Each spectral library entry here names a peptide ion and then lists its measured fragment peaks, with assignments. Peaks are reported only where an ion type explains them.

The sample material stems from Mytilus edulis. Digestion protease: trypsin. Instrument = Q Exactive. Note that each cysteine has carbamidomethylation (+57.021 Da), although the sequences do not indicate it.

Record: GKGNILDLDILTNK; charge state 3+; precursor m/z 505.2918
mz 129.102 abund 100 = y_1-H2O / mz 130.086 abund 28 = y_1-NH3 / mz 147.113 abund 41 = y_1 / mz 186.123 abund 20 = b_2 / mz 226.118 abund 18 = b_3-NH3 / mz 244.129 abund 11 = y_2-NH3
mz 261.155 abund 42 = y_2 / mz 285.155 abund 18 = int. GNI / mz 340.159 abund 11 = b_4-NH3 / mz 342.202 abund 16 = int. ILD / mz 344.145 abund 29 = int. DLD / mz 345.177 abund 9 = y_3-NH3
mz 357.184 abund 14 = b_4 / mz 362.202 abund 56 = y_3 / mz 442.276 abund 28 = a_5 / mz 453.245 abund 20 = b_5-NH3 / mz 457.226 abund 9 = int. LDLD / mz 470.271 abund 62 = b_5
mz 475.287 abund 58 = y_4 / mz 583.359 abund 14 = b_6 / mz 588.371 abund 31 = y_5 / mz 698.382 abund 44 = b_7 / mz 703.399 abund 37 = y_6 / mz 926.491 abund 20 = b_9
mz 931.504 abund 18 = y_8
Confidence: 0.99